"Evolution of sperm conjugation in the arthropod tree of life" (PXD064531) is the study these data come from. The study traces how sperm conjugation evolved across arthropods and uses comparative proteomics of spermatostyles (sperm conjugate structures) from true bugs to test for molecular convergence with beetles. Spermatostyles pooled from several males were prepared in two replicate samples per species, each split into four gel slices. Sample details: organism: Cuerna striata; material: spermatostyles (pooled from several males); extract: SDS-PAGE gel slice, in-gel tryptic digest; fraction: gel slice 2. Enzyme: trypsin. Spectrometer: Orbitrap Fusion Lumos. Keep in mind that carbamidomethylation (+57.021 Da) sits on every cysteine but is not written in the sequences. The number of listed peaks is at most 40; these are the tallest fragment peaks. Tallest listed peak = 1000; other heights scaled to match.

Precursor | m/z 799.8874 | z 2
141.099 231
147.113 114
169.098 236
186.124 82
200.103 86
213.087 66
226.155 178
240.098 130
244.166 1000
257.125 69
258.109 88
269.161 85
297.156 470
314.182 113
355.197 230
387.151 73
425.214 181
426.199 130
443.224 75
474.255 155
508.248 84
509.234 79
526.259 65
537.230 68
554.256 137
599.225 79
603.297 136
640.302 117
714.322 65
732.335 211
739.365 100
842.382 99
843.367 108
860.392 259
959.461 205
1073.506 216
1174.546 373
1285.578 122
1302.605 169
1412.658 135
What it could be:
- PAQQTNVQEETEPK 0.99
Modifications: none
Chemical formula: C66H107N19O27
Theoretical neutral mass: 1597.7584 Da
Error: +1.2 ppm
Measured neutral mass: 1597.760 Da
Residues the ladder does not order: P1-A2, T11-E12
Assignments: 244.166 is y2; 297.156 is b3; 1174.546 is y10; 860.392 is y7; 169.098 is b2; 355.197 is y3-H2O; 1073.506 is y9; 732.335 is y6; 959.461 is y8; 425.214 is b4; 226.155 is y2-H2O; 1302.605 is y11; 474.255 is y4; 603.297 is y5; 1412.658 is y12-H2O; 240.098 is internal QE-H2O; 1285.578 is y11-NH3; 640.302 is b6; 147.113 is y1; 843.367 is y7-NH3; 739.365 is b7; 842.382 is y7-H2O; 258.109 is internal QE; 200.103 is internal AQ; 269.161 is a3; 508.248 is b5-H2O; 509.234 is b5-NH3; 443.224 is internal QTNV; 387.151 is internal QEE; 257.125 is internal QQ; 714.322 is y6-H2O; 526.259 is b5